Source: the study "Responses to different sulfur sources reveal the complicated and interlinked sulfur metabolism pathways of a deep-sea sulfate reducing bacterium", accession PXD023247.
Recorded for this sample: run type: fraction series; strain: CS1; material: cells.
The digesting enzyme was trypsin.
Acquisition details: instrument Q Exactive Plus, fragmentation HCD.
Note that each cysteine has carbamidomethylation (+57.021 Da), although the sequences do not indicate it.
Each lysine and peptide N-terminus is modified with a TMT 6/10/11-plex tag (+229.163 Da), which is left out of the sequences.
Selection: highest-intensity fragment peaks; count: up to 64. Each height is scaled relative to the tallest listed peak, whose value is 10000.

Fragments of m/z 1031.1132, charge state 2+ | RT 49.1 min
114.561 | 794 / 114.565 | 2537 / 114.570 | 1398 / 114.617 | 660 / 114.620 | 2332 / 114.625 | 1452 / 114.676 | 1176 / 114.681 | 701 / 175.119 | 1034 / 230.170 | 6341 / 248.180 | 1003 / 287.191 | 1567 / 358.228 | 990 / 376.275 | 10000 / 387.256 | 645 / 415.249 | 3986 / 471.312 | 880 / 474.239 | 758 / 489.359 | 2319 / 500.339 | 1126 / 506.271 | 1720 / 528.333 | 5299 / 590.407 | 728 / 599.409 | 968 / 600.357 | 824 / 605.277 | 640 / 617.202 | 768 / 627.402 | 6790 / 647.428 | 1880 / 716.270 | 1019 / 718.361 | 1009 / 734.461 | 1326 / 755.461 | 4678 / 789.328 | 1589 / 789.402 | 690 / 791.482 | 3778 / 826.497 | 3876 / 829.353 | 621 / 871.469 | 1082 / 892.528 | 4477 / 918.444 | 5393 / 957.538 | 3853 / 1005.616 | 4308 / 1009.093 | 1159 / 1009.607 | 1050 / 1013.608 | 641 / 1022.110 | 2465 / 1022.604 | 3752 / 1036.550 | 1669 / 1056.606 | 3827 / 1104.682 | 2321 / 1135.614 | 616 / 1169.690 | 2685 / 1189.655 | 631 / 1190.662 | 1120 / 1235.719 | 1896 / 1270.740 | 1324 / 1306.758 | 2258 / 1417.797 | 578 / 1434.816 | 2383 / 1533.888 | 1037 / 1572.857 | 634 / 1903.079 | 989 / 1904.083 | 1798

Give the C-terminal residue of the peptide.
K = lysine.

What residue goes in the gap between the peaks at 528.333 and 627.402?
Gap: 99.069 | Match: valine (V) | Residue mass: 99.068

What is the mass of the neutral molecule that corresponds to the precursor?
The value is 2060.212 Da, the product of (m/z − 1.00728) and 2.

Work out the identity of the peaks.
y1+ (376.275); y2+ (489.359); y3+ (590.407); y4+ (647.428); y5+ (734.461); y6+ (791.482); y7+ (892.528); y8+ (1005.616); y9+ (1104.682); y10+ (1235.719); y11+ (1306.758); y12+ (1434.816); y13+ (1533.888); b1+ (287.191); b2+ (415.249); b3+ (528.333); b4+ (627.402); b5+ (755.461); b6+ (826.497); b7+ (957.538); b8+ (1056.606); b9+ (1169.690); b10+ (1270.740); b14+ (1572.857); y12-NH3+ (1417.797); a2+ (387.256); a3+ (500.339); a4+ (599.409); prec-H2O++ (1022.110); prec-NH3++ (1022.604); intact tag (230.170)

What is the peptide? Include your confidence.
* GQLVQAMVLTGSGTIK, probability 99%
Likely also present: GAIEGVDGLVVVSEPSFR (2+), giving y1+ (175.119); b2+ (358.228); b3+ (471.312); y4+ (506.271); b4+ (600.357); b7+ (871.469); y11+ (1189.655)